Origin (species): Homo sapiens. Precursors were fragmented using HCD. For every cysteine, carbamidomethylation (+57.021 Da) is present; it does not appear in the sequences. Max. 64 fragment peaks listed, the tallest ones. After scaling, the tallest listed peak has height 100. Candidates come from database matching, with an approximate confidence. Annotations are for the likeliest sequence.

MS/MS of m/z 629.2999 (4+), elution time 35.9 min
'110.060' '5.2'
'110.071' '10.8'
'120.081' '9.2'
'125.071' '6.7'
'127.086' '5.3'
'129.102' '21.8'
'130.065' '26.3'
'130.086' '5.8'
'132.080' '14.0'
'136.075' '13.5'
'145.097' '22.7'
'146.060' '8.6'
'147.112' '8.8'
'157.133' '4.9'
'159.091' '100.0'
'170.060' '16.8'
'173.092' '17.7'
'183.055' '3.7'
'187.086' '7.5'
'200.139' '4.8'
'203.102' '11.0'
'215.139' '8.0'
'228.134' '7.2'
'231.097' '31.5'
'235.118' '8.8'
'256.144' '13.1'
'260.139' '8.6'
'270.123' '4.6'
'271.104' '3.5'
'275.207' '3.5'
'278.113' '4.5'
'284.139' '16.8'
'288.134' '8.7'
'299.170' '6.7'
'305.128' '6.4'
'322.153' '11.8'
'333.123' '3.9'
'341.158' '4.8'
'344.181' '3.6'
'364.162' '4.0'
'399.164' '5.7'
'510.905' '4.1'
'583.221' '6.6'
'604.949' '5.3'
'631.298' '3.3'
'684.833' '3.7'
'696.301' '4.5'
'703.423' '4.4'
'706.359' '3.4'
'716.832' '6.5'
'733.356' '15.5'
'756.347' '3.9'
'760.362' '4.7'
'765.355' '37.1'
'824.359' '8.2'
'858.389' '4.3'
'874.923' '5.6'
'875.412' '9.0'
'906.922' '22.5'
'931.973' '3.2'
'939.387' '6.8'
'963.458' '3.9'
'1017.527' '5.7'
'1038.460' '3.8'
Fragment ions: 159.091 = immonium W, 765.355 = y13²⁺, 231.097 = int(TE), 145.097 = a2, 906.922 = y15²⁺, 129.102 = y1-H2O, 173.092 = b2, 284.139 = int(PW), 733.356 = y13-CH4SO²⁺, 256.144 = int(PW-CO), 203.102 = int(TE-CO), 110.071 = immonium H, 147.112 = y1, 235.118 = int(PH), 288.134 = int(TW), 260.139 = int(TW-CO), 824.359 = y7, 939.387 = y8, 583.221 = y4, 716.832 = y12²⁺, 130.086 = y1-NH3, 874.923 = y15-CH4SO²⁺, 604.949 = y15³⁺, 341.158 = b3-H2O, 760.362 = y7-CH4SO, 270.123 = int(TW-H2O), 696.301 = y5, 858.389 = y14²⁺, 364.162 = int(PHE), 963.458 = y16²⁺, 756.347 = y13-H2O²⁺, 1038.460 = y9, 684.833 = y12-CH4SO²⁺, 344.181 = int(TEL)
Candidate sequences:
1. ATWTELPWPHEKVDGALCM(+15.99)EK (almost certain, 99%)
Mods: oxidation on M19; Backbone bonds with an ion: 12 of 20; Precursor neutral mass: 2513.170 Da; Order taken from the database: A1-T2, W3-E5, H10-K12, G15-A16, C18-E20